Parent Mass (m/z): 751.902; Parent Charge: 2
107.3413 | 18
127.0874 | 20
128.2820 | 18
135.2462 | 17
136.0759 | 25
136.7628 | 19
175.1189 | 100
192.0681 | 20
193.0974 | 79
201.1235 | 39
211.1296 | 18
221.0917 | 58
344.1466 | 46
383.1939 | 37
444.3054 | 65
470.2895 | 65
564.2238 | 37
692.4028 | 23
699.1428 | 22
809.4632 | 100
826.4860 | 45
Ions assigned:
y1: 175.1189
y3: 444.3054
y7: 826.4860
y8++: 470.2895
b2: 221.0917
b5: 564.2238
y7-NH3: 809.4632
a2: 193.0974
int LDD: 344.1466
int PVAD: 383.1939
imm(Y): 136.0759
Peptide: GYLDDIPVADIRR
Certainty: very likely, 90%
Mods: none
Calculated monoisotopic mass: 1501.7889 Da
Explained intensity: 75%
Backbone bonds with an ion: 5 of 12
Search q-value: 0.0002
Source protein: ATP synthase subunit alpha (atpA, P37808)
Species: Bacillus subtilis
Observed mass: 1501.789 Da

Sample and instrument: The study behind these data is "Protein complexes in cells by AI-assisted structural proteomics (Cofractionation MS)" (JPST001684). The biological material was derived from Bacillus subtilis subsp. subtilis str. 168. Conditions of this sample: strain: 168. Proteolytic enzyme: trypsin. Mass spectrometer used: Q Exactive.